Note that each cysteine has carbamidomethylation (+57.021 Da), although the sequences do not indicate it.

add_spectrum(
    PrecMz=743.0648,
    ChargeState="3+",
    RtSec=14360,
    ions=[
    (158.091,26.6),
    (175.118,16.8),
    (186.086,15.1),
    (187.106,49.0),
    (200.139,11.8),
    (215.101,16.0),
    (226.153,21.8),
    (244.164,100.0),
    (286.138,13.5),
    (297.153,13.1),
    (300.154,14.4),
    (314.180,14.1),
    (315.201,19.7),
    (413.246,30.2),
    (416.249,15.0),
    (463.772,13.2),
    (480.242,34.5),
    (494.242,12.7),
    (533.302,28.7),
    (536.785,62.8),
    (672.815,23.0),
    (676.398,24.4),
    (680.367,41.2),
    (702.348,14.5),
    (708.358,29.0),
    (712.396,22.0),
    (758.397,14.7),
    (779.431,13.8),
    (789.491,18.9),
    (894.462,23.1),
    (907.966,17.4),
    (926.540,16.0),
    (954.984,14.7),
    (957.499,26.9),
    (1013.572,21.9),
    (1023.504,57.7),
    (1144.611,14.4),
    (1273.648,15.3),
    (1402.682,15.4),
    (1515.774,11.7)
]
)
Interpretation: NAKVDAILEEMSHLFLTAPK (very strong, 99%)
Molecular formula: C100H163N25O30S
Bonds covered: 14 of 19
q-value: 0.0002
Measured neutral mass: 2226.173 Da
Matched peaks:
- a2, 158.091
- b2, 186.086
- internal-VD-CO, 187.106
- internal-AK, 200.139
- internal-VD, 215.101
- y2-H2O, 226.153
- y2, 244.164
- internal-VDA, 286.138
- b3-NH3, 297.153
- internal-DAI, 300.154
- b3, 314.180
- y3, 315.201
- b4, 413.246
- y4, 416.249
- y8++, 463.772
- y6, 676.398
- b7, 712.396
- y13++, 758.397
- y7, 789.491
- y16++, 907.966
- y8, 926.540
- y17++, 957.499
- y9, 1013.572
- y10, 1144.611
- y11, 1273.648
- y12, 1402.682
- y13, 1515.774

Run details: The sample derives from Phormidium sp. OSCR. Stable isotope probing with 13C-bicarbonate combined with metaproteomics was used to follow carbon transfer from the cyanobacterium Candidatus Phormidium alkaliphilum to heterotrophic members of an alkaliphilic soda-lake consortium. Cultures from a stirred photobioreactor received 2% 13C bicarbonate under a 16:8 h light:dark cycle. Samples were taken initially and at the end of each day and night over two days. Experimental condition: material: cell pellet; treatment: 13C-bicarbonate (2% 13C); setting: stirred photobioreactor, 16:8 h light:dark. The proteins were cleaved with trypsin. Acquired on Q Exactive with HCD.